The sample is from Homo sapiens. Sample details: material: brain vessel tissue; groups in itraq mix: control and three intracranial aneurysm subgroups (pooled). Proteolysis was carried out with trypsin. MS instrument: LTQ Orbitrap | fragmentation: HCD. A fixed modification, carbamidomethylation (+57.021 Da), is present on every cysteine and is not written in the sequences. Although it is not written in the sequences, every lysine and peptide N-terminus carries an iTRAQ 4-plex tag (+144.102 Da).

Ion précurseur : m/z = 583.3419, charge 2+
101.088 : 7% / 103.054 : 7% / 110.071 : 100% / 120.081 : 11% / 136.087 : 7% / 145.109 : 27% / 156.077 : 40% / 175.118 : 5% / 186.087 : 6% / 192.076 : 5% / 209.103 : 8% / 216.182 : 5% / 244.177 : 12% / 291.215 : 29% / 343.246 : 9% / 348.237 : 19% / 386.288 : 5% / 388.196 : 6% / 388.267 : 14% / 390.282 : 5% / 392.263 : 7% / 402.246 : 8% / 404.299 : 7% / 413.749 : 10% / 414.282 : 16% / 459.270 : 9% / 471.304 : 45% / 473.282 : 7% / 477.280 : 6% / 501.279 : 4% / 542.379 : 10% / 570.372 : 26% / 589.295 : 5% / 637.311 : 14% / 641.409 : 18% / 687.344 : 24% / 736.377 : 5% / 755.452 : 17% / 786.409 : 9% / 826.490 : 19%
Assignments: y1 +H (156.08) | b1 +V (244.18) | b2 +V (343.25) | b3 +A (414.28) | b4 +G (471.30) | b5 +V (570.37) | b6 +A (641.41) | b7 +N (755.45) | b8 +A (826.49) | y2-H2O (209.10) | a1 (216.18) | a3 (386.29) | a5 (542.38) | internal AN (186.09) | imm(H) (110.07) | tag ion (145.11)
Best candidate: VVAGVANALAH, 99%
Mods: only the fixed ones
Molecular formula: C49[13C]3H88N15[15N]O14
Calculated monoisotopic mass: 1164.6737 Da
Precursor error: -3.8 ppm
Share of listed intensity explained: 61%
Bonds covered: 9 of 10
Measured neutral mass: 1164.669 Da
Cleavage: one end was not made by the enzyme